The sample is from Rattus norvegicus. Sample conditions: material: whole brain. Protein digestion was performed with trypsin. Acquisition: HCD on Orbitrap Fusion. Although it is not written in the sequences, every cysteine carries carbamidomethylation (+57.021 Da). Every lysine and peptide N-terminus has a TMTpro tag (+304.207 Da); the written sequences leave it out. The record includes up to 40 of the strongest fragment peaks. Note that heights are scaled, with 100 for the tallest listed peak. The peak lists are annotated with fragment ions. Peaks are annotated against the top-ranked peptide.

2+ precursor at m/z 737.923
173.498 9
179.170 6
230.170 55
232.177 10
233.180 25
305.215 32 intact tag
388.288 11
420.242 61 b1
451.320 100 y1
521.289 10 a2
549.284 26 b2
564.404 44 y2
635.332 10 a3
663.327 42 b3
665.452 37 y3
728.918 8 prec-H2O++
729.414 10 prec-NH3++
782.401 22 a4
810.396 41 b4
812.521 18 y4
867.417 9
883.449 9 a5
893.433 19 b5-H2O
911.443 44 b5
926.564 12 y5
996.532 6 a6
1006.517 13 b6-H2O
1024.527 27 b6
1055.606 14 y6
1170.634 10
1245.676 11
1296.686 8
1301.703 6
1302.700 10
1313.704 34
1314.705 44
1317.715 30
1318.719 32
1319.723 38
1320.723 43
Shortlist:
* DENFTLK, probability 0.99
Calculated mass: 1473.8324 Da
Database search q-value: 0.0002
Precursor neutral mass: 1473.831 Da
Order not shown by the fragments: none